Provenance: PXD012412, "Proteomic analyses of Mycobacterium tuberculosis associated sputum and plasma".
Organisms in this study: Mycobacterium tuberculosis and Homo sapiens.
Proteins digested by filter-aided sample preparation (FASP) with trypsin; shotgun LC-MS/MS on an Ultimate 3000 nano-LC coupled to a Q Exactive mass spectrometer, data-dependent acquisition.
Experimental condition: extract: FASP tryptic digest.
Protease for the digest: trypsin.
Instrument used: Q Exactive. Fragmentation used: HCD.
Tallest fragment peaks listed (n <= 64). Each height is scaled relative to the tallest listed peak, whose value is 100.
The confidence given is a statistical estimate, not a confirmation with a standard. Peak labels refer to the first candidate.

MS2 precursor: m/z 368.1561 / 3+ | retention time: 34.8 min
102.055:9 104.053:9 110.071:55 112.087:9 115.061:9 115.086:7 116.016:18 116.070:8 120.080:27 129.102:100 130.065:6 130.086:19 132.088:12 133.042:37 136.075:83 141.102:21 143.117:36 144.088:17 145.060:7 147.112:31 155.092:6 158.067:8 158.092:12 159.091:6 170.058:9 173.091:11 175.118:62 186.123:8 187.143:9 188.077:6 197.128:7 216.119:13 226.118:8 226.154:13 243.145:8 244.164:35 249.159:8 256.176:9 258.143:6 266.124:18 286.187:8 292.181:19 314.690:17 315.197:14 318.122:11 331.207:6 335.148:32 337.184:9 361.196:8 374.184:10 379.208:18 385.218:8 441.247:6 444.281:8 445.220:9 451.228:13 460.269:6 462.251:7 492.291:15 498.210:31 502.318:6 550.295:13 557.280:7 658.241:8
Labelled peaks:
  175.12 y1 +R
  335.15 y2 +C[Carbamidomethyl]
  498.21 y3 +Y
  658.24 y4 +C[Carbamidomethyl]
  243.15 b2 +KN
  374.18 b3 +M
  445.22 b4 +A
  158.09 y1-NH3
  318.12 y2-NH3
  226.12 b2-NH3
  104.05 immonium M
  112.09 immonium R-NH3
  133.04 immonium C(cam)
  136.08 immonium Y
Putative IDs: {"KNMAC[Carbamidomethyl]YC[Carbamidomethyl]R": "near certain"}
Modifications: carbamidomethylation on C5 and carbamidomethylation on C7
Elemental formula: C43H71N15O13S3
Theoretical neutral mass: 1101.4518 Da
Error: -4.8 ppm
Backbone bonds with an ion: 6 of 7
Protein's organism: Homo sapiens
Order not shown by the fragments: K1-N2